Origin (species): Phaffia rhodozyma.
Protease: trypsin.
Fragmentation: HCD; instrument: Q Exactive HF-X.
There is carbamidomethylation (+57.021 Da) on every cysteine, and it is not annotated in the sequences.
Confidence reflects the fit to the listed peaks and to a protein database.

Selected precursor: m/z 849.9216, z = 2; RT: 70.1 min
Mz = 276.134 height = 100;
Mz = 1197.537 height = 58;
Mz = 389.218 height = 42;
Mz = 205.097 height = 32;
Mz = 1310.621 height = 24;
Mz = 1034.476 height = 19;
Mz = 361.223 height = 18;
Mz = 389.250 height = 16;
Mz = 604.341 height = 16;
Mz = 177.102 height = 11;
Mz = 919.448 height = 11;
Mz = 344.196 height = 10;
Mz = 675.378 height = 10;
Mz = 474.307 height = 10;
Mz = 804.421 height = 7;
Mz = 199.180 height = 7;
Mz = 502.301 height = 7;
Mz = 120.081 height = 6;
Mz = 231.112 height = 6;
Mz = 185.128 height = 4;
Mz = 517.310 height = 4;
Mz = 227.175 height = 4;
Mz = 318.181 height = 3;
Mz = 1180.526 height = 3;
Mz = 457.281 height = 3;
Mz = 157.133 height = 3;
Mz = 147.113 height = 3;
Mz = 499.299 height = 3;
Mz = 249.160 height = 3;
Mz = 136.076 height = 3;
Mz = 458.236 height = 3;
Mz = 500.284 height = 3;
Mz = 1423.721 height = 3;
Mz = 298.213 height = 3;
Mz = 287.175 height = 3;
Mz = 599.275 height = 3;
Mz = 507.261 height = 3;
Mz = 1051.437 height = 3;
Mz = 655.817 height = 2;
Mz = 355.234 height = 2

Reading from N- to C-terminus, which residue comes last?
The residue is lysine (K).

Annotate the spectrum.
{"immonium F": 120.081, "immonium Y": 136.076, "y1": 147.113, "internal AL-CO": 157.133, "a2": 177.102, "internal AL": 185.128, "internal LI-CO": 199.180, "b2": 205.097, "internal LI": 227.175, "b3": 276.134, "internal ALI": 298.213, "a4": 361.223, "b4": 389.218, "y2": 389.250, "internal SQK(+114.04)": 458.236, "a5": 474.307, "y3-H2O": 499.299, "y3-NH3": 500.284, "b5": 502.301, "y3": 517.310, "y9++": 599.275, "y4": 604.341, "y10++": 655.817, "y5": 675.378, "y6": 804.421, "y7": 919.448, "y8": 1034.476, "y9": 1197.537, "y10": 1310.621}

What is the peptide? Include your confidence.
GFALIYDDEASQK(+114.04)K
Assignment confidence: 99%

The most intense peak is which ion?
The ion b3 accounts for m/z 276.134: the first 3 residues (GFA), charge 1+.

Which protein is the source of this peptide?
40S ribosomal protein S24 (A0A0F7SHV2), residues 80 to 93.

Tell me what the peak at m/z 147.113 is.
The peak at m/z 147.113 is the ion y1, which here means the last residue (K), charge 1+.